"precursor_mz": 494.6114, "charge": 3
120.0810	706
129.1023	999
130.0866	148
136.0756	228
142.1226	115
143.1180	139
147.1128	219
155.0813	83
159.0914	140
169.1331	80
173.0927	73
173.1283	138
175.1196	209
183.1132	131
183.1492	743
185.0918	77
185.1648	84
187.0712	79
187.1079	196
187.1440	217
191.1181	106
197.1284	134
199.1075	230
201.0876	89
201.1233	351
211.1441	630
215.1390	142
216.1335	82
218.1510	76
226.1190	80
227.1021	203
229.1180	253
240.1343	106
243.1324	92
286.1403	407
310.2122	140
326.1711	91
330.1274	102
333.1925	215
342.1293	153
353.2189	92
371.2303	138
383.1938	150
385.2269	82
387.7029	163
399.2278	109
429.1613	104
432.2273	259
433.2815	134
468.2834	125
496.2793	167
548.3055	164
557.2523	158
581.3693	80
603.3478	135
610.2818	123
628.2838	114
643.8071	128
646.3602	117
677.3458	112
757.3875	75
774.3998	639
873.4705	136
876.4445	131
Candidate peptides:
* IDGLPIVPEDSKAK: secure
Modified residues: none
Theoretical neutral mass: 1480.8137 Da
Mass error: -0.9 ppm
Explained intensity: 42%
Backbone bonds with an ion: 11 of 13
Observed mass: 1480.812 Da
Specificity: one end was not made by the enzyme
Stretches of unproven order: I1-D2, S11-K12
Identified fragments:
m/z 129.1023: y1-H2O
m/z 130.0866: y1-NH3
m/z 147.1128: y1
m/z 201.1233: a2
m/z 218.1510: y2
m/z 229.1180: b2
m/z 286.1403: b3
m/z 310.2122: PIV internal
m/z 326.1711: VPE internal
m/z 342.1293: PED internal
m/z 371.2303: a4
m/z 383.1938: DGLP internal
m/z 387.7029: y7^2+
m/z 399.2278: b4
m/z 429.1613: PEDS internal
m/z 433.2815: y4
m/z 468.2834: a5
m/z 496.2793: b5
m/z 548.3055: y5
m/z 677.3458: y6
m/z 757.3875: y7-NH3
m/z 774.3998: y7
m/z 873.4705: y8

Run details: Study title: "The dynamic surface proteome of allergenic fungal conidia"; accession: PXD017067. The study profiles surface-exposed and secreted proteins of allergenic fungal conidia by trypsin shaving, comparing the Aspergillus fumigatus surface proteome across growth temperatures and germination stages, and extends the comparison to Alternaria alternata, Penicillium rubens and Cladosporium herbarum. Sample details: organism: Alternaria alternata; material: resting conidia. Proteolysis: trypsin. Run on Q Exactive.